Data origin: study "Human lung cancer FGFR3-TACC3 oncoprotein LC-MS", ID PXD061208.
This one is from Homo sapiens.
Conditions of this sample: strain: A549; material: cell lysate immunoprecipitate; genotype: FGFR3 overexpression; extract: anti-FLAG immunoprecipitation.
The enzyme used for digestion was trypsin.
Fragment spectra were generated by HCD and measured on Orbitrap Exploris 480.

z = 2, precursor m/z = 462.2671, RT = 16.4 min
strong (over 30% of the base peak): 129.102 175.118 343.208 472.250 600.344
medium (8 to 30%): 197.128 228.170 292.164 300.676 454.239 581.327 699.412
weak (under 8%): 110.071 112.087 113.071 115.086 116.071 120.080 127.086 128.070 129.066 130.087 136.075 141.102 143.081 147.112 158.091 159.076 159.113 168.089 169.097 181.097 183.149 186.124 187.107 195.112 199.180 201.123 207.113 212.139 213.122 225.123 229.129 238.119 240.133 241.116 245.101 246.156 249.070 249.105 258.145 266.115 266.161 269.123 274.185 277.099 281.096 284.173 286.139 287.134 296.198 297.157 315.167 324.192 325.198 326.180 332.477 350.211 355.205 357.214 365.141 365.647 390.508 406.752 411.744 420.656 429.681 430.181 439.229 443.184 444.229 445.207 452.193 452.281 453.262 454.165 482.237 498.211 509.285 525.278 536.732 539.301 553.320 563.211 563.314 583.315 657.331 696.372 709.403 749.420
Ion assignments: {"175.118": "y1", "246.156": "y2", "343.208": "y3", "472.250": "y4", "600.344": "y5", "300.676": "y5++", "699.412": "y6", "350.211": "y6++", "406.752": "y7++", "225.123": "b2", "324.192": "b3", "452.281": "b4", "581.327": "b5", "749.420": "b7", "158.091": "y1-NH3", "229.129": "y2-NH3", "325.198": "y3-H2O", "326.180": "y3-NH3", "454.239": "y4-H2O", "583.315": "y5-NH3", "292.164": "y5-NH3++", "207.113": "b2-H2O", "563.314": "b5-H2O", "197.128": "a2", "296.198": "a3", "453.262": "prec-H2O++", "141.102": "internal-PA-CO", "169.097": "internal-PA", "228.170": "internal-VK", "240.133": "internal-KE-H2O", "258.145": "internal-KE", "357.214": "internal-VKE", "112.087": "imm R-NH3"}
Rank 1: [-18.0106]-ELVKEPAR, probability 85%
Mods: cyclisation to pyroglutamate on the N-terminus
Elemental formula: C41H70N12O12
Theoretical neutral mass: 922.5236 Da
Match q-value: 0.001
Protein: Nuclear mitotic apparatus protein 1 (NUMA1, Q14980)
Residues: 936-943
Species: Homo sapiens
Measured neutral mass: 922.520 Da